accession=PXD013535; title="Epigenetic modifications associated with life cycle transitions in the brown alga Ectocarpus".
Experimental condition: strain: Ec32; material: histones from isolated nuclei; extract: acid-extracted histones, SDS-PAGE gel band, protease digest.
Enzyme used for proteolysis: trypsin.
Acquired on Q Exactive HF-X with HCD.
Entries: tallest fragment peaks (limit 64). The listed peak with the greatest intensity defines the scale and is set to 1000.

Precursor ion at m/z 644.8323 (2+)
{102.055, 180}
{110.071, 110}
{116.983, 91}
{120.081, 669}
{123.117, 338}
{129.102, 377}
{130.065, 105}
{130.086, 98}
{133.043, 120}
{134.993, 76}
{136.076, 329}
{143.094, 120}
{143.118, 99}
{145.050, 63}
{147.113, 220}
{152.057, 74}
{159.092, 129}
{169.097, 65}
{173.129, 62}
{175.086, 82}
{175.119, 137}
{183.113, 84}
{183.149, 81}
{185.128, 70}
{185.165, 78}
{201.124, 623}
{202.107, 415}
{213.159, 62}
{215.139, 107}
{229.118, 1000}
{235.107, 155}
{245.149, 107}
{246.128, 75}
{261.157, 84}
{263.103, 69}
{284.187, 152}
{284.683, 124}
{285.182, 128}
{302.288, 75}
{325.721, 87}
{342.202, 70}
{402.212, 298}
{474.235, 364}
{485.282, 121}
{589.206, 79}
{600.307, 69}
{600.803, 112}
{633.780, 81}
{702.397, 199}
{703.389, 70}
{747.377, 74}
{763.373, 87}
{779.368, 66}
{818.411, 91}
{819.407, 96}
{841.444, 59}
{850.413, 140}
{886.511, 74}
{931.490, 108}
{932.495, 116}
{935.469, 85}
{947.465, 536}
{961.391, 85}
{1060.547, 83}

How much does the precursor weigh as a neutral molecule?
Applying (m/z − 1.00728) × 2 yields 1287.650 Da.

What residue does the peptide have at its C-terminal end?
Lysine, written K.

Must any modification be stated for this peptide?
Negative.

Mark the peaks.
147.113	y1 +K
763.373	y6
850.413	y7 +S
947.465	y8 +P
474.235	y8 2+
1060.547	y9 +L
229.118	b2 +VE
342.202	b3 +L
129.102	y1-H2O
130.086	y1-NH3
201.124	a2
589.206	int(PSWCD)
102.055	imm E
159.092	imm W

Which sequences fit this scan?
VELPSWCDLVK
Confidence: 0.99

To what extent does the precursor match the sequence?
A theoretical m/z of 644.8339 puts the error at -2.5 ppm.